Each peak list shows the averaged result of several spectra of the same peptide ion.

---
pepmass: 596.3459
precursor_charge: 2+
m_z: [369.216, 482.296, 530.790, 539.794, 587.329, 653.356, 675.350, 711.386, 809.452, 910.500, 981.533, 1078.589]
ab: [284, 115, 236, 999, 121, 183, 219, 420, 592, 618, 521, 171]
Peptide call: IPATVGGNLPPR [0.99]
Modified residues: none
Molecular formula: C53H90N16O15
Monoisotopic mass: 1190.6772 Da
Share of listed intensity explained: 86%
Bonds covered: 7 of 11
Peak annotations: 369.216 is y3, 482.296 is b5, 530.790 is y11-H2O^2, 539.794 is y11^2, 587.329 is parent-H2O^2, 653.356 is y6, 809.452 is y8, 910.500 is y9, 981.533 is y10, 1078.589 is y11

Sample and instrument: Source organism: Zea mays. Fragmentation | CID.